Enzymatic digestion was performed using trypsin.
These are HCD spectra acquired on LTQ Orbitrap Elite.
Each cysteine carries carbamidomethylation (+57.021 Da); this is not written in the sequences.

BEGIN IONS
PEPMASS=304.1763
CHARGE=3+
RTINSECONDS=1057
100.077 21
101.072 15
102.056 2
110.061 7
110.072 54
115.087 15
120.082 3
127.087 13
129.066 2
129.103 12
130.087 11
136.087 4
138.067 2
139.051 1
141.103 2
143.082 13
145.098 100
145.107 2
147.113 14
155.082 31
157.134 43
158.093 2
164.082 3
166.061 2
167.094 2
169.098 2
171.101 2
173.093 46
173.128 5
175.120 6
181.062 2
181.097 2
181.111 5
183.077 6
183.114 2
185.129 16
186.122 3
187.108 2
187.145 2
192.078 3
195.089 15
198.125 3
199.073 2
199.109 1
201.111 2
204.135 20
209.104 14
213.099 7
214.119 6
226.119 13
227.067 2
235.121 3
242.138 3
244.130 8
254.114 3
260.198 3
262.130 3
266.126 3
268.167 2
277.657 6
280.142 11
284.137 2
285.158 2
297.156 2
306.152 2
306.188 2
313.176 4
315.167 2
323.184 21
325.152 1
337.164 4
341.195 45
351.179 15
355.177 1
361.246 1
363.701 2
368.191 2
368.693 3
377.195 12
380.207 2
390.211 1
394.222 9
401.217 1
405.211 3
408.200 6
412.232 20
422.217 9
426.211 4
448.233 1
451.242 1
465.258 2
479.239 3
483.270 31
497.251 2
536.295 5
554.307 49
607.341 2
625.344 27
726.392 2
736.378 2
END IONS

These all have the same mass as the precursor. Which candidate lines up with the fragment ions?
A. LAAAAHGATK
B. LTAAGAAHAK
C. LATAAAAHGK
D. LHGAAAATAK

Choice C (LATAAAAHGK). b and y ion matches: 4 for A, 5 for B, 14 for C and 1 for D.

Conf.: 99%
Fragment matches: y1 +K 147.113 | y2 +G 204.135 | y3 +H 341.195 | y3 2+ 171.101 | y4 +A 412.232 | y5 +A 483.270 | y5 2+ 242.138 | y6 +A 554.307 | y6 2+ 277.657 | y7 +A 625.344 | y7 2+ 313.176 | y8 +T 726.392 | y8 2+ 363.701 | b2 +LA 185.129 | y1-H2O 129.103 | y1-NH3 130.087 | y2-NH3 187.108 | y3-H2O 323.184 | y4-H2O 394.222 | y9-H2O 2+ 390.211 | b3-H2O 268.167 | a2 157.134 | internal AAA 214.119 | internal ATA-H2O 226.119 | internal ATA 244.130 | internal AHG 266.126 | internal AAH 280.142 | internal AAAA 285.158 | internal ATAA 315.167 | internal AAHG 337.164 | internal AAAH 351.179 | Imm-H 110.072